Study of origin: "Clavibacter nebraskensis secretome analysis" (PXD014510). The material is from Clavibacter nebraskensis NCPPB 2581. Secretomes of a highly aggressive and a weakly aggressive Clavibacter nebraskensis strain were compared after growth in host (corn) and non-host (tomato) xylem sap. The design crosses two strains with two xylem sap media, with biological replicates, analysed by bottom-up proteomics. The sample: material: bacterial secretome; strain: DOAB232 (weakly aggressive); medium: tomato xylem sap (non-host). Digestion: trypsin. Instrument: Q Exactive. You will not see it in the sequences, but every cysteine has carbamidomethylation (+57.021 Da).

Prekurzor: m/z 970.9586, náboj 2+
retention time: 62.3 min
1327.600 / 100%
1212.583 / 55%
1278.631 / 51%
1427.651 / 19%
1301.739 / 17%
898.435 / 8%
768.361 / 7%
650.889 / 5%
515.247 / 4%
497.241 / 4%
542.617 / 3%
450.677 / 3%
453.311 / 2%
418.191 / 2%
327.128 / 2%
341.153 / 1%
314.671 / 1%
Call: VADGTAVDPFAWLQEHAN, tentative, 60%
Observed mass: 1939.903 Da
Peak annotations: y3 at 341.153, b6-18 at 497.241, b6 at 515.247, y10 at 1212.583, y11 at 1327.600